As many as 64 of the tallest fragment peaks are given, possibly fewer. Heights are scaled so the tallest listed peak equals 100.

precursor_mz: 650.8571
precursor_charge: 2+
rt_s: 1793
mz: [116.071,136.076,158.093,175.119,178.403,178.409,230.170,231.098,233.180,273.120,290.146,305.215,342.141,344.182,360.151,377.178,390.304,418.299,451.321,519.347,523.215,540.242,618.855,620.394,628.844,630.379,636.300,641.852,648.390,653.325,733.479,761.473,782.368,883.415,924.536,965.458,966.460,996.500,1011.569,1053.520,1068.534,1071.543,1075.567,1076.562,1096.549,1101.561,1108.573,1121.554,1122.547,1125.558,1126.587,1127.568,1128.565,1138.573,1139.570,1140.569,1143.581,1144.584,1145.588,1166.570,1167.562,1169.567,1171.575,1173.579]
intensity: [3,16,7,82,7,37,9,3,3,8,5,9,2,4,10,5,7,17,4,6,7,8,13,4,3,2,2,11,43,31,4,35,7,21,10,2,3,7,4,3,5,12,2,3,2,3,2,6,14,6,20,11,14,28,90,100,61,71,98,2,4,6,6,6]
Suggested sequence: (+304.21)-LTEIYSDR (confidence 99%)
Modified residues: a TMTpro tag on the N-terminus
Error: +0.1 ppm
Share of listed intensity explained: 37%
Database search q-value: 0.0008
Source protein: E3 ubiquitin-protein ligase TRIM33 (TRIM33, Q9UPN9)
Protein positions: 1077-1084
Protein's organism: Homo sapiens
Observed mass: 1299.700 Da
Labelled peaks:
- Y immonium, 136.08
- y1-17, 158.09
- y1, 175.12
- y2-17, 273.12
- y2, 290.15
- cleaved tag, 305.22
- TEI internal, 344.18
- y3-17, 360.15
- y3, 377.18
- a1, 390.30
- b1, 418.30
- b2, 519.35
- y4-17, 523.22
- y4, 540.24
- a3, 620.39
- b3-18, 630.38
- y5-17, 636.30
- precursor-18^2+, 641.85
- b3, 648.39
- y5, 653.33
- a4, 733.48
- b4, 761.47
- y6, 782.37
- y7, 883.42
- b5, 924.54
- b6, 1011.57
- b7, 1126.59

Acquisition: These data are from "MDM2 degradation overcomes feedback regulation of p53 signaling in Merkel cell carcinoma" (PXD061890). The sample was prepared from Homo sapiens. enzyme=trypsin. The fragmentation method was HCD, and the measurements were made on Orbitrap Fusion Lumos.